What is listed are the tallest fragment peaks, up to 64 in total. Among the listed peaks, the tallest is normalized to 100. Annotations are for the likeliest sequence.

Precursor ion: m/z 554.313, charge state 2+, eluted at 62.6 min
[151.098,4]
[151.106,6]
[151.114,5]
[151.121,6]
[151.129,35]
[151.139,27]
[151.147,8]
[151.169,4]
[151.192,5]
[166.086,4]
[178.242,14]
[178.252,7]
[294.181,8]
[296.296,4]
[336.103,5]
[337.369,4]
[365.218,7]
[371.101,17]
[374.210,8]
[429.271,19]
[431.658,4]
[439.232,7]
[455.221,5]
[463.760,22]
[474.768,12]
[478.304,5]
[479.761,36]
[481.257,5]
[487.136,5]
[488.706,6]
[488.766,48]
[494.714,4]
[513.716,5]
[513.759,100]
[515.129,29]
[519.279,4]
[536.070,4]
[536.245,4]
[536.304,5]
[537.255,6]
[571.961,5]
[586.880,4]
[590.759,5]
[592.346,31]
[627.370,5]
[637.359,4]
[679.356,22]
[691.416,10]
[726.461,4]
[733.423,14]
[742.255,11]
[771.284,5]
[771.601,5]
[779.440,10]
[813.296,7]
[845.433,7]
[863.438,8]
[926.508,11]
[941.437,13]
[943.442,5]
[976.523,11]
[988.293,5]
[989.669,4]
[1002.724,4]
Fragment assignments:
mz,ion
429.27,y4
627.37,y6 +PT
481.26,b4
679.36,b6 +PT
863.44,b8 +PS
976.52,b9 +I
488.77,b9²⁺
845.43,b8-H2O
479.76,b9-H2O²⁺
Ranking:
- VPHFPTPSIL | 90%
Modifications: none
Molecular formula: C54H82N12O13
Calculated mass: 1106.6124 Da
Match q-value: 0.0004
Protein match: Protein transport protein Sec16A (SEC16A, O15027)
Species: Homo sapiens
Order not shown by the fragments: V1-F4, P5-T6, P7-S8

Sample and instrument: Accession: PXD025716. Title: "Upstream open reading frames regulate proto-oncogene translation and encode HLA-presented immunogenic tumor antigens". Source species: Homo sapiens. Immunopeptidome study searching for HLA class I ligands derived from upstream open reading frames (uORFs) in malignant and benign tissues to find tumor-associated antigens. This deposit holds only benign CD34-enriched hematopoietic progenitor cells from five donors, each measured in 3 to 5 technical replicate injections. Sample conditions: material: CD34-enriched hematopoietic progenitor cells from mobilized blood; clinical group: benign (no hematological malignancy); extract: HLA class I peptides (W6/32 immunoaffinity); method: nano-LC-MS/MS, Orbitrap Fusion Lumos, CID, positive. Note that the peptides were measured with no protease digestion. How were the ions fragmented? By CID.